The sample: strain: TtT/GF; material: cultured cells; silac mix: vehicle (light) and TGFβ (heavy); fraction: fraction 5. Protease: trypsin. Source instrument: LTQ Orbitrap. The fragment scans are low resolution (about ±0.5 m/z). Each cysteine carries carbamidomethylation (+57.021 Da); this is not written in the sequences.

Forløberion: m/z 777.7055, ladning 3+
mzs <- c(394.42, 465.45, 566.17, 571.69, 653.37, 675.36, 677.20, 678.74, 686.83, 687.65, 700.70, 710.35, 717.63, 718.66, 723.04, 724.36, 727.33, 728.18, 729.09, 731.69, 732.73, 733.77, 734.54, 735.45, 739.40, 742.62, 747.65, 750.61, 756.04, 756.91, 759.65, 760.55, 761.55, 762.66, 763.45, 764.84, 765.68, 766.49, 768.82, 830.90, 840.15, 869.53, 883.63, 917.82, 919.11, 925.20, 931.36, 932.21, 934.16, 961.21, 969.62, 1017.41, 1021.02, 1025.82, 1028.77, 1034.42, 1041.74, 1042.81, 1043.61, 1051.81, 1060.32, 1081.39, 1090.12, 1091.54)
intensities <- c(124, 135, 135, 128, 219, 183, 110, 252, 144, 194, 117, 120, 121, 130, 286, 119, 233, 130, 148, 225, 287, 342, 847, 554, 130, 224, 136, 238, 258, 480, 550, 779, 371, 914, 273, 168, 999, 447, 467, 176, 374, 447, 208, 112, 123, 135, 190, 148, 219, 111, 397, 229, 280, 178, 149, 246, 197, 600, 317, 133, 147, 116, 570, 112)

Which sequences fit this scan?
FVFTPHMEAECLSESTALQK[+6.0201]
Conf.: 99%

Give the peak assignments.
- 394.42: y3
- 465.45: y4
- 566.17: y5
- 653.37: y6
- 869.53: y8
- 919.11: y16++
- 1042.81: y18++
- 675.36: b11++
- 840.15: b14++
- 883.63: b15++
- 934.16: b16++
- 1090.12: b19++
- 969.62: y17++ or b17++

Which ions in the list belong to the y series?
y3, y4, y5, y6, y8, y16 and y18.